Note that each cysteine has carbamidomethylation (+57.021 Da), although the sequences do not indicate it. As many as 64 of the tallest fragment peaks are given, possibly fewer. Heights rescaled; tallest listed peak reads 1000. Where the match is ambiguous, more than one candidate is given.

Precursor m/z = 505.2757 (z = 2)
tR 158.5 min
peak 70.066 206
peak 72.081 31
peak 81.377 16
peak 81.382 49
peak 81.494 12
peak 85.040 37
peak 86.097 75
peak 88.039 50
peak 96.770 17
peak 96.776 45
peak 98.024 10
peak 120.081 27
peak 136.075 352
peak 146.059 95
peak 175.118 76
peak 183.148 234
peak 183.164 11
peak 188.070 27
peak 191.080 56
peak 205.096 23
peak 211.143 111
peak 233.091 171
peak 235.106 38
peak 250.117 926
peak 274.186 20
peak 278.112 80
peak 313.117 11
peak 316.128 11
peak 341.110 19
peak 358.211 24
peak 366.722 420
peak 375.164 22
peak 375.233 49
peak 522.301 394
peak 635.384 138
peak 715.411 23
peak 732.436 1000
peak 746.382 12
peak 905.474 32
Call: NYPIFTVR
Posterior probability: 99%
Modifications: none
Chemical formula: C48H72N12O12
Calculated monoisotopic mass: 1008.5393 Da
Precursor error: -2.4 ppm
Cleavages seen: 6 of 7
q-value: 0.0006
Measured neutral mass: 1008.537 Da
Residues whose order the peaks leave open: N1-Y2
Peak assignments:
732.436  y6
250.117  a2
366.722  y6 2+
522.301  y4
136.075  imm. Y
183.148  internal PI-CO
70.066  imm. P
635.384  y5
211.143  internal PI
278.112  b2
175.118  y1
86.097  imm. L/I
375.233  y3
72.081  imm. V
120.081  imm. F
358.211  internal PIF
715.411  y6-NH3
375.164  b3
274.186  y2

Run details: Protein digestion was performed with trypsin. Mass spectrometer: Q Exactive. Fragmentation method: HCD.